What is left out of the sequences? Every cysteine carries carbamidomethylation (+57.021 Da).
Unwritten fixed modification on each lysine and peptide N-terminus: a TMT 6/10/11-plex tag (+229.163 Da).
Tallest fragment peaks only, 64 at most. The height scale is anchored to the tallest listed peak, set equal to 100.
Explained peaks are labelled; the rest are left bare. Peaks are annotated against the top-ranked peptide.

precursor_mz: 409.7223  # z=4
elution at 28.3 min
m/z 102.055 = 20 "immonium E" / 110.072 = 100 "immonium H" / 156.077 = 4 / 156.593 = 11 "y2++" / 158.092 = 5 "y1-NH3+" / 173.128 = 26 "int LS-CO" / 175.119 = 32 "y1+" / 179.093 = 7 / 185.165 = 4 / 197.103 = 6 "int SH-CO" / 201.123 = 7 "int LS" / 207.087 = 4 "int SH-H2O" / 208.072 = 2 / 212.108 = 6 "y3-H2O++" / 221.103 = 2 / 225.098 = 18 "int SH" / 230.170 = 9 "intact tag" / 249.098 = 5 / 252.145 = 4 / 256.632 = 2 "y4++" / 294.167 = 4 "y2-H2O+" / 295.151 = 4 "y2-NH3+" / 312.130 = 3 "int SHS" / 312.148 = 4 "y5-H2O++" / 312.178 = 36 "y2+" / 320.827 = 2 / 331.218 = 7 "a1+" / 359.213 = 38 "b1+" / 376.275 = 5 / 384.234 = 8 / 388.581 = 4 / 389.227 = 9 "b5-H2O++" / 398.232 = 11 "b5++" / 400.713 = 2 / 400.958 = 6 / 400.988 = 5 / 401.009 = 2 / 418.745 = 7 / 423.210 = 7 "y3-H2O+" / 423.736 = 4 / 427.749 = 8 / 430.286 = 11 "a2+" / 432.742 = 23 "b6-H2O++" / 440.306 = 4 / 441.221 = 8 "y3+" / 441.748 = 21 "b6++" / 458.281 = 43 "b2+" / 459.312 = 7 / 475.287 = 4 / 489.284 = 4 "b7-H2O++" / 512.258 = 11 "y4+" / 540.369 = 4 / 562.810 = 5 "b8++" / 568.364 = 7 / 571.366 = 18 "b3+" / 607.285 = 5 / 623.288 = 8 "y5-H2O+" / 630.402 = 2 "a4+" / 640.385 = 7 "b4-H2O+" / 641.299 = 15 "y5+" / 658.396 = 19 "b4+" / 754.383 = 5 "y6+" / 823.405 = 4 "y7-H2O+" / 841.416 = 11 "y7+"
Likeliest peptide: EVLSHSLEAEHR - 99%
PTMs: only the fixed ones
Precursor error: +1.3 ppm
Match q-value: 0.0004

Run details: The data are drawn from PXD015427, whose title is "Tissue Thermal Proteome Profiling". The biological source of the sample is Rattus norvegicus. Proteolysis was carried out with trypsin. Instrument: Q Exactive, HCD.